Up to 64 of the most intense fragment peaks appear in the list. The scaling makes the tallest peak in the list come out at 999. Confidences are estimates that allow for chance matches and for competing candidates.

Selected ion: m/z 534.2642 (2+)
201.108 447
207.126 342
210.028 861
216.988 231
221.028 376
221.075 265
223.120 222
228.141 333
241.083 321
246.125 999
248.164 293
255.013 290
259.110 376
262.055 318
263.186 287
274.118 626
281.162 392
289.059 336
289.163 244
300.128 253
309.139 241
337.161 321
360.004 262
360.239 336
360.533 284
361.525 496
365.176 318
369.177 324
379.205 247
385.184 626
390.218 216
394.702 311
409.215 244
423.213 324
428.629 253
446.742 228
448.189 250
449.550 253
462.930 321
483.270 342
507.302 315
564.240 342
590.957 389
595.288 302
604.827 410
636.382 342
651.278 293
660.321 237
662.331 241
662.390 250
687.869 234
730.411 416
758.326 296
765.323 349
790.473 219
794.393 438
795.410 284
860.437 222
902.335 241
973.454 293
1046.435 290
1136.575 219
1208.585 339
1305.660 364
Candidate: SWSVVM(+15.99)QSK
Assignment confidence: low
Fragment matches:
y7: 794.393
b2: 274.118
y7-CH4SO: 730.411
a2: 246.125

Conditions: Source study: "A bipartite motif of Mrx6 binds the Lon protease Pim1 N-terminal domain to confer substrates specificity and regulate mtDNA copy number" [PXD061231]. This sample is of Saccharomyces cerevisiae origin. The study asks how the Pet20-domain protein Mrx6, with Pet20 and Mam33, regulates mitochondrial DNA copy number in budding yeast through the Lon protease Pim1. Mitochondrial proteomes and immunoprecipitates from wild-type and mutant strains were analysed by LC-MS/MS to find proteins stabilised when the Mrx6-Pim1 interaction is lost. Sample details: material: mitochondria. Digest: trypsin. Spectra from impact II. Multiply charged fragments may be listed at their singly charged m/z, since the data were charge-deconvoluted.